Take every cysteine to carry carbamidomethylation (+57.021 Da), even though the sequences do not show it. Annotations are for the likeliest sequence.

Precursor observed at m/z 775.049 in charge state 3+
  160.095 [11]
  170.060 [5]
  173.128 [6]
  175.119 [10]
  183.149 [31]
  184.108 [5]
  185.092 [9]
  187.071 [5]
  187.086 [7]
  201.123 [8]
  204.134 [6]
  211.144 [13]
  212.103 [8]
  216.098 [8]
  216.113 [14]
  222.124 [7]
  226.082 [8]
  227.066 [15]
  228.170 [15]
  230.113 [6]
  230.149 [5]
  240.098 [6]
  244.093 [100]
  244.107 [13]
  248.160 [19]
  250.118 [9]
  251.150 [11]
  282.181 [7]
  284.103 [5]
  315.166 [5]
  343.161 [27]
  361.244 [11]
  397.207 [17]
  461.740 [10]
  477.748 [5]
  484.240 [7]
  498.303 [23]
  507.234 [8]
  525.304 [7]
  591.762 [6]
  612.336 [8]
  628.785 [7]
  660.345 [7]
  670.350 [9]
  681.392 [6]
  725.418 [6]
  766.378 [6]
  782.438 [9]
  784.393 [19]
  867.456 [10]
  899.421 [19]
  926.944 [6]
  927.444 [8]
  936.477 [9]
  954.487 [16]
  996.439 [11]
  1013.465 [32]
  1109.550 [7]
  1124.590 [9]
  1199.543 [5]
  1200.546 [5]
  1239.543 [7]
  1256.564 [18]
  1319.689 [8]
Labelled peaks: SL-CO internal (173.128), PI-CO internal (183.149), AD internal (187.071), SL internal (201.123), PI internal (211.144), a2 (216.098), GW-CO internal (216.113), b2-H2O (226.082), b2-NH3 (227.066), VK internal (228.170), y2-H2O (230.149), b2 (244.093), GW internal (244.107), y2 (248.160), HL internal (251.150), PIA internal (282.181), a3 (315.166), b3 (343.161), y3 (361.244), PIAD internal (397.207), b9++ (477.748), PIADS internal (484.240), y4 (498.303), y9++ (507.234), y10-NH3++ (591.762), y11++ (628.785), y6 (670.350), b6 (681.392), y7-H2O (766.378), y7 (784.393), b8 (867.456), y8 (899.421), y17++ (926.944), y17++ 13C (927.444), b9-H2O (936.477), b9 (954.487), y9-NH3 (996.439), y9 (1013.465), b11 (1124.590), y10 (1199.543), y10 13C (1200.546), y11-NH3 (1239.543), y11 (1256.564)
Matches:
1. DQVKPIADSLGWNDNGDHLTK 99%
Modifications: none; Matched intensity: 79%; Cleavages seen: 15 of 20; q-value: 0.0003

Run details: Enzyme used for proteolysis: trypsin. The measurements used Q Exactive as the mass spectrometer and HCD for fragmentation.